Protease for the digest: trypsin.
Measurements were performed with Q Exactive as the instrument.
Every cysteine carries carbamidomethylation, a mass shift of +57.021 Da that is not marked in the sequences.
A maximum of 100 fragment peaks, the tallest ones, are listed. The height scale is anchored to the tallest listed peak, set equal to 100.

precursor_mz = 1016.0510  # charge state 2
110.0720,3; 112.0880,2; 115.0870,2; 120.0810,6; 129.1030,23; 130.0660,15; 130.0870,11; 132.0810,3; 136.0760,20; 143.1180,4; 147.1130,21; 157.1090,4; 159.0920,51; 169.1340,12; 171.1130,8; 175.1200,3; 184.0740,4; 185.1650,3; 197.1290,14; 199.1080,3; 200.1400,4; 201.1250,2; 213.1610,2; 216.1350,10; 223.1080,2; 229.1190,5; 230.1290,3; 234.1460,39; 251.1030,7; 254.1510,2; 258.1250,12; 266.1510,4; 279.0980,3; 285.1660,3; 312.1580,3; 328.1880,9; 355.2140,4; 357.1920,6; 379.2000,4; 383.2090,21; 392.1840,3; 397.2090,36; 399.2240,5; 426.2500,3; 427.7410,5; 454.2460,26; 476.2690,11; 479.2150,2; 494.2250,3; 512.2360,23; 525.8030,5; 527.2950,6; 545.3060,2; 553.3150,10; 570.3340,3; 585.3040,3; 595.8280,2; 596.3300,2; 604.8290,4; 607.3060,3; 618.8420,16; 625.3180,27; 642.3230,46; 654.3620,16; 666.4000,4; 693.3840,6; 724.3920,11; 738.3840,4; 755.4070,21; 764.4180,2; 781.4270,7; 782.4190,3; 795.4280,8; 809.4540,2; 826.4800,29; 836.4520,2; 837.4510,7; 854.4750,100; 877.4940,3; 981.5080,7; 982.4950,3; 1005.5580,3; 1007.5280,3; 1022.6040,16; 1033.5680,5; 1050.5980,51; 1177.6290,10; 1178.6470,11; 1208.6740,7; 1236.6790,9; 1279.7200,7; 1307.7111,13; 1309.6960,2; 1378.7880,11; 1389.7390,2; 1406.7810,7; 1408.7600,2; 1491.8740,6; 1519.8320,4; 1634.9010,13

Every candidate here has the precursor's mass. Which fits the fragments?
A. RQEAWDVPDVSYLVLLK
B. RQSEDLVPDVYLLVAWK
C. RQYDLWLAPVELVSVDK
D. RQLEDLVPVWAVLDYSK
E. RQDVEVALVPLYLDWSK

Answer D: RQLEDLVPVWAVLDYSK.

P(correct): 99%
Peak assignments:
ion	m/z
Imm-R-NH3	112.0880
y1-H2O	129.1030
y1-NH3	130.0870
Imm-Y	136.0760
int AV-CO	143.1180
y1	147.1130
Imm-W	159.0920
int VP-CO	169.1340
int AV	171.1130
int LV-CO	185.1650
int VP	197.1290
int DL-CO	201.1250
int LV	213.1610
y2-H2O	216.1350
int YS-CO	223.1080
int DL	229.1190
int WA-CO	230.1290
y2	234.1460
int YS	251.1030
int WA	258.1250
int DY	279.0980
b2	285.1660
int DLV	328.1880
int VWA	357.1920
y3-H2O	379.2000
int PVW	383.2090
int LDY	392.1840
y3	397.2090
int AVLD	399.2240
int PVWA	454.2460
b8(2+)	476.2690
int LDYS	479.2150
y4-H2O	494.2250
y4	512.2360
b9(2+)	525.8030
b4	527.2950
int PVWAV	553.3150
y5-H2O	607.3060
b10(2+)	618.8420
y5	625.3180
b5	642.3230
b11(2+)	654.3620
int PVWAVL	666.4000
y6	724.3920
b6-NH3	738.3840
b6	755.4070
y7	795.4280
a7	826.4800
b7-NH3	837.4510
b7	854.4750
y8	981.5080
a9	1022.6040
b9-NH3	1033.5680
b9	1050.5980
y10	1177.6290
b10	1236.6790
a11	1279.7200
b11	1307.7111
a12	1378.7880
b12	1406.7810
b14	1634.9010